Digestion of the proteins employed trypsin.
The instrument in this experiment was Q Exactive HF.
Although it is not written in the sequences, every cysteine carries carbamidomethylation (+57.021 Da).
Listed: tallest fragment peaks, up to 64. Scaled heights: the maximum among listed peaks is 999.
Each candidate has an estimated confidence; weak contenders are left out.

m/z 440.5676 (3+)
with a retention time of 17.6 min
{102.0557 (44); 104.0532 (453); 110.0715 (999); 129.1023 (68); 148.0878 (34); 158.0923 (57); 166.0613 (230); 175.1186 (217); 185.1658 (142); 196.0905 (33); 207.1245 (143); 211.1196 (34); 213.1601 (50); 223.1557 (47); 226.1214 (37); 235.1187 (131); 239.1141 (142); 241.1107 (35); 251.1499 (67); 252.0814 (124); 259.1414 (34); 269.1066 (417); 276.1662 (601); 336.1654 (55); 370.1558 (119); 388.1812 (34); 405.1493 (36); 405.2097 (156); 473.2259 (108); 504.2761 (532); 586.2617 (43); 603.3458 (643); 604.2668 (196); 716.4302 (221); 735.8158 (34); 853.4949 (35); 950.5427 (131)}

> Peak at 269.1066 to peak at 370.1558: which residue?
gap=101.0492; residue=threonine (T); residue mass=101.0477

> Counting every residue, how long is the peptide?
Length: 11 residues.

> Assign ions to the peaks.
| m/z | ion |
|---|---|
| 110.07 | imm. H |
| 603.35 | y5 |
| 276.17 | y2 |
| 504.28 | y4 |
| 104.05 | imm. M |
| 269.11 | b2 |
| 716.43 | y6 |
| 175.12 | y1 |
| 604.27 | b5 |
| 405.21 | y3 |
| 207.12 | internal PH-CO |
| 239.11 | internal HT |
| 185.17 | internal LV-CO |
| 950.54 | y8 |
| 235.12 | internal PH |
| 370.16 | b3 |
| 473.23 | internal HTPH |
| 251.15 | internal HL |
| 158.09 | y1-NH3 |
| 336.17 | internal HTP |
| 213.16 | internal LV |
| 223.16 | internal HL-CO |
| 102.06 | imm. E |
| 586.26 | b5-H2O |
| 853.49 | y7 |
| 241.11 | a2 |
| 211.12 | internal HT-CO |
| 259.14 | y2-NH3 |
| 388.18 | y3-NH3 |

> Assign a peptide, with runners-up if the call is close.
- MHTPHLVVETR (99%)

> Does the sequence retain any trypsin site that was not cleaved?
No, none.

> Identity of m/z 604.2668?
The peak at m/z 604.2668 is the ion b5, which here means the first 5 residues (MHTPH), charge 1+.

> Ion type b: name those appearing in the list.
b2, b3 and b5.

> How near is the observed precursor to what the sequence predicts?
Since the calculated m/z is 440.5678, the error works out to -0.5 ppm.